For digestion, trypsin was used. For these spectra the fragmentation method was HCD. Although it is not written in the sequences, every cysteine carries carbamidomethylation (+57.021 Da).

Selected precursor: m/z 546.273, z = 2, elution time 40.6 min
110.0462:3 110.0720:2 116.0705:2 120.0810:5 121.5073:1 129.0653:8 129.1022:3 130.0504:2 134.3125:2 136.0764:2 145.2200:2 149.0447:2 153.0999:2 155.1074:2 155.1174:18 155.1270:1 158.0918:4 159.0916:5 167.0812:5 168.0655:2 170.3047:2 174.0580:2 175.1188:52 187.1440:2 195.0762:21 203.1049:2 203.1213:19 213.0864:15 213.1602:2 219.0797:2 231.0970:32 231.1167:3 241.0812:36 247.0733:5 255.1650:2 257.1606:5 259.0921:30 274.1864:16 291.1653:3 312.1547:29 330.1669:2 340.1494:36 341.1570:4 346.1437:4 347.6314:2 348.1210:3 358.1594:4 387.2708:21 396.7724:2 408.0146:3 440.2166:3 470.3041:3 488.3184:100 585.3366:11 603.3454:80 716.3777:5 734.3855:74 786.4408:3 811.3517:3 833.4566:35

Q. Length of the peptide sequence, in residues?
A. Peptide length = 9 residues.

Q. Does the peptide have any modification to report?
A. Yes, the peptide is modified: deamidation on Q2.

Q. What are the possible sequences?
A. EQ(deam)VMDTLVR
Confidence: 99%
Alternative assignments: none found

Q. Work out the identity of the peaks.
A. {"488.32": "y4", "603.35": "y5", "734.39": "y6", "175.12": "y1", "241.08": "b2-18", "340.15": "b3-18", "833.46": "y7", "231.10": "a2", "259.09": "b2", "387.27": "y3", "203.12": "internal-VM-28", "274.19": "y2", "585.34": "y5-18", "257.16": "y2-17", "716.38": "y6-18", "247.07": "internal-MD", "158.09": "y1-17", "358.16": "b3", "346.14": "internal-VMD", "231.12": "internal-VM", "348.12": "internal-MDT", "470.30": "y4-18", "330.17": "a3", "219.08": "internal-MD-28", "213.16": "internal-LV"}